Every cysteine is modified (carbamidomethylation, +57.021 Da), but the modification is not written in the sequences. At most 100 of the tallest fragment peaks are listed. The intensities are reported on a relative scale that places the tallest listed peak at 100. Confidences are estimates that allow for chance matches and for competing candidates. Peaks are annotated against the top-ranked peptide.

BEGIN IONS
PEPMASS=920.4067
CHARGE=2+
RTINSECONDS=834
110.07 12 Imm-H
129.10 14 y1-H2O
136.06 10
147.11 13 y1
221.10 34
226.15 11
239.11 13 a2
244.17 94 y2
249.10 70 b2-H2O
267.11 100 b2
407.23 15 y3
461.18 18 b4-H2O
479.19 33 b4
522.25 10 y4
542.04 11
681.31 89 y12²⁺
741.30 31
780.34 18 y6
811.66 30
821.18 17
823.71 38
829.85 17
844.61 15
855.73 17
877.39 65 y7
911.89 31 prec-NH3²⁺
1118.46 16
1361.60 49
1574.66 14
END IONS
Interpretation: EHPDPGSKDPEEDYPK
Probability correct: 99%
Monoisotopic mass: 1838.7959 Da | Precursor error: +1.6 ppm | Share of listed intensity explained: 66% | Cleavages seen: 8 of 15 | Protein match: Set1/Ash2 histone methyltransferase complex subunit ASH2 (ASH2L, Q9UBL3) | Residues: 238-253 | Taxon: Homo sapiens | Neutral mass: 1838.799 Da | Order taken from the database: E1-H2, P3-D4, P5-D9

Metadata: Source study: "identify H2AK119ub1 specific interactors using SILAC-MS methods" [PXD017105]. The specimen is from Homo sapiens. Sample details: strain: HEK293T; material: nuclear extract pull-down; extract: mononucleosome pull-down, in-gel digest; bait: H2AK119ub1 mononucleosome and unmodified H2A mononucleosome mixed. The digesting enzyme was trypsin. Precursors were fragmented using HCD; instrument: Q Exactive.